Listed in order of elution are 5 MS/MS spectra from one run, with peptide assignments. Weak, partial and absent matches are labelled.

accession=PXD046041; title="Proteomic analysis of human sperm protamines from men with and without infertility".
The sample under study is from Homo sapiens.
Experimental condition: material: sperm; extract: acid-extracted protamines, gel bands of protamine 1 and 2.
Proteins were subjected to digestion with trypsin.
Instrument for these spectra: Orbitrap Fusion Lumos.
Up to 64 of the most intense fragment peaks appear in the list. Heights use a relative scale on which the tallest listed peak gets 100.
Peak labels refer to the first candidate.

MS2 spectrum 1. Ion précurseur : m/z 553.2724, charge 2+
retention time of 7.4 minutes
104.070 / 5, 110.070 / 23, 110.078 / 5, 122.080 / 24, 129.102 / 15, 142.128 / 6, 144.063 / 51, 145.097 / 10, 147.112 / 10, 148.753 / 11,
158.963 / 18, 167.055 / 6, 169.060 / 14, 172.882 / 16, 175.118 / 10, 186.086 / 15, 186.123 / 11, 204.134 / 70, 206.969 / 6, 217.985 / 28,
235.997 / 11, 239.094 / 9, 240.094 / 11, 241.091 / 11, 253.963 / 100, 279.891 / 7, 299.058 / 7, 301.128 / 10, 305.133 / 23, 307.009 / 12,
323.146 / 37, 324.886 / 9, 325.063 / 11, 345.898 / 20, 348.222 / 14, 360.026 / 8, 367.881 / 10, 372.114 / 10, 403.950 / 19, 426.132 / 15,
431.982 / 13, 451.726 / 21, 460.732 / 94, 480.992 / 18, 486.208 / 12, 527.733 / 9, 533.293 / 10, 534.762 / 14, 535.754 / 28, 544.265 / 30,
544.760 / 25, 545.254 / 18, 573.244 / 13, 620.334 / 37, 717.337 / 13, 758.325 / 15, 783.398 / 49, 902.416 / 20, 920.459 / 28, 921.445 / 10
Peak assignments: -
Ranked matches: none found

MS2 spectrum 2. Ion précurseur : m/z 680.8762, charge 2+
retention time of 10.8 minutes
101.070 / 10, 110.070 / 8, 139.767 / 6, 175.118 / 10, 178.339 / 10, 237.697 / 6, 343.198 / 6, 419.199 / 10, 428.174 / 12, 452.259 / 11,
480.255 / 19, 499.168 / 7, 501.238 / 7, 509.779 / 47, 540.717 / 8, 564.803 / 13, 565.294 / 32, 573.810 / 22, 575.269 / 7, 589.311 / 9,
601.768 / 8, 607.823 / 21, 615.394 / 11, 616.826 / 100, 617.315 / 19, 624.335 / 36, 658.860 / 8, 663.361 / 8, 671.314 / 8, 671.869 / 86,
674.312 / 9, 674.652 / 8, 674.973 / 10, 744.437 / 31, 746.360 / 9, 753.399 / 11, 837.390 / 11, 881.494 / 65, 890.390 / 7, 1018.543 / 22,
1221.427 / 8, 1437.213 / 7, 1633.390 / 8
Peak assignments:
imm(Q)	101.070
imm(H)	110.070
b3	343.198
a4	452.259
b4	480.255
y8^2	509.779
y9-18^2	564.803
y9-17^2	565.294
y9^2	573.810
b10^2	607.823
y5	615.394
b5	617.315
y10^2	624.335
parent-18^2	671.869
y6	744.437
b6	746.360
y7	881.494
Ranked matches:
  LTQHHEVNVRK, probability 99%

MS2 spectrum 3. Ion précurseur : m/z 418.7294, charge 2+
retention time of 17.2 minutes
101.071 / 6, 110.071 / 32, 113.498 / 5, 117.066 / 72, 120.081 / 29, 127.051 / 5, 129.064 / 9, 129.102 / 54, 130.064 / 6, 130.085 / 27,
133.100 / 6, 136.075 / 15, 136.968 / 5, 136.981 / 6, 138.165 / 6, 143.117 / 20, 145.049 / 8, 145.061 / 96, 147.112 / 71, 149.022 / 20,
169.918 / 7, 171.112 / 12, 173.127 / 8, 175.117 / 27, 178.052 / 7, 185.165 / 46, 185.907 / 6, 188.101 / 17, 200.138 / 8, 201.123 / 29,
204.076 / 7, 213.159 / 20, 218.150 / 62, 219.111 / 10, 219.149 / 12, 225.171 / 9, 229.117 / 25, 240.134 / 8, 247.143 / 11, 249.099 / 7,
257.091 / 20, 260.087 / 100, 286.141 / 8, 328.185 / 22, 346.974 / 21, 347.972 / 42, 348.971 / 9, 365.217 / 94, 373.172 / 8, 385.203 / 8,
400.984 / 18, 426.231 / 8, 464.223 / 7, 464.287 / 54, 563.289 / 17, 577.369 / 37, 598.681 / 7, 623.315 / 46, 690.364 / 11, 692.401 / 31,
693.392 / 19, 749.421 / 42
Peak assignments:
a2	117.066
imm(F)	120.081
b2-18	127.051
y1-18	129.102
y1-17	130.085
b2	145.061
y1	147.112
int. LV-28	185.165
y2-18	200.138
y2-17	201.123
int. LV	213.159
y2	218.150
int. FA	219.111
int. VF-28	219.149
int. DL	229.117
int. VF	247.143
b3	260.087
int. GDL	286.141
int. DLV	328.185
y3	365.217
b4	373.172
y4	464.287
y5	577.369
y6	692.401
y7	749.421
Ranked matches:
  SGDLVFAK, probability 99%

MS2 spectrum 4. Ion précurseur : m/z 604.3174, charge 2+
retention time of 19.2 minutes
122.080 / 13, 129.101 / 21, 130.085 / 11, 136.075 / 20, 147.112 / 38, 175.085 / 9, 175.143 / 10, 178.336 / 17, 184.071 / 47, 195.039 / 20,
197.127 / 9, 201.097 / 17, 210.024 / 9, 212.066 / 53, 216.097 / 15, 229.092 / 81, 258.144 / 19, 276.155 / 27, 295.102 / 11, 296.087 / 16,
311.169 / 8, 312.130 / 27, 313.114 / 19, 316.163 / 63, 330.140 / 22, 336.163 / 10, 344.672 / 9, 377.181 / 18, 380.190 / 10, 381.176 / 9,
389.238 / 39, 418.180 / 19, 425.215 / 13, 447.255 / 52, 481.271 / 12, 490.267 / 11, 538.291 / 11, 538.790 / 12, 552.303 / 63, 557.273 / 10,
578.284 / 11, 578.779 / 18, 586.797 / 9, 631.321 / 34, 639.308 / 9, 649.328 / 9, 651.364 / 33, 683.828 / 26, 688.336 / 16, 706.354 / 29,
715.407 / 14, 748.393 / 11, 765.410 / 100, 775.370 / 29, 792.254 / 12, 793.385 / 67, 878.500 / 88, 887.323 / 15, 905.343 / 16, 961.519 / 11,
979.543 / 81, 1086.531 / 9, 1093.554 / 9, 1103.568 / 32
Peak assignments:
y1-18	129.101
y1-17	130.085
imm(Y)	136.075
y1	147.112
a2	201.097
b2-17	212.066
int. NT	216.097
b2	229.092
y2-18	258.144
y2	276.155
b3-18	312.130
b3-17	313.114
b3	330.140
int. NVY	377.181
y3	389.238
b4-18	425.215
y8-18^2	481.271
y8^2	490.267
y9-18^2	538.291
y9-17^2	538.790
y4	552.303
b5	557.273
b6-17	639.308
y5	651.364
y6-17	748.393
y6	765.410
y7	878.500
y8-18	961.519
y8	979.543
Ranked matches:
  NNTLNVYLEK, probability 99%

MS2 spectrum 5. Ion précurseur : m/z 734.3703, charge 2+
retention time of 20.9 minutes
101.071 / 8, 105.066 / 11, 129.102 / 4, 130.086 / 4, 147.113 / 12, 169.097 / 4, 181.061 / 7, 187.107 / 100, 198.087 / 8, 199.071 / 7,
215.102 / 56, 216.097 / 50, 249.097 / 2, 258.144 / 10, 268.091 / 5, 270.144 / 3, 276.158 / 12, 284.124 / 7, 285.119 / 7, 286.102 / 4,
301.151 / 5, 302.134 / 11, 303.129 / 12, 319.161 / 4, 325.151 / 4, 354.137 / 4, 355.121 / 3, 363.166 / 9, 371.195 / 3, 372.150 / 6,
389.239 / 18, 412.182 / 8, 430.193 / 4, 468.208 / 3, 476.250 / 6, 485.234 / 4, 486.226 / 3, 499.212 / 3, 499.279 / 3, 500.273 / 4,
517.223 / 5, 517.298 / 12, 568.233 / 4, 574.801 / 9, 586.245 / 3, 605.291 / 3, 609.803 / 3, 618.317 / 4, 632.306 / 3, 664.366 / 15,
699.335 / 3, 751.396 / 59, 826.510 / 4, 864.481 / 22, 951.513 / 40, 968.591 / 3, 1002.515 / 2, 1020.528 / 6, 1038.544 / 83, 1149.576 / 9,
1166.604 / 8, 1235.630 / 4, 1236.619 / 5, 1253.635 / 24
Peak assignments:
imm(Q)	101.071
y1-18	129.102
y1-17	130.086
y1	147.113
a2	187.107
int. SQ-18	198.087
b2	215.102
int. SQ	216.097
y2-18	258.144
y2	276.158
b3-18	284.124
int. SQS-18	285.119
b3	302.134
int. SQS	303.129
int. SFQ	363.166
int. QIE	371.195
y3	389.239
b4-18	412.182
b4	430.193
int. ISFQ	476.250
b5-18	499.212
y4-17	500.273
b5	517.223
y4	517.298
y10-18^2	574.801
b6-18	586.245
y11-18^2	618.317
y5	664.366
b7-18	699.335
y6	751.396
y7	864.481
y8	951.513
y9-18	1020.528
y9	1038.544
y10-17	1149.576
y10	1166.604
y11-18	1235.630
y11-17	1236.619
y11	1253.635
Ranked matches:
  DVSQSSISFQIEK, probability 99%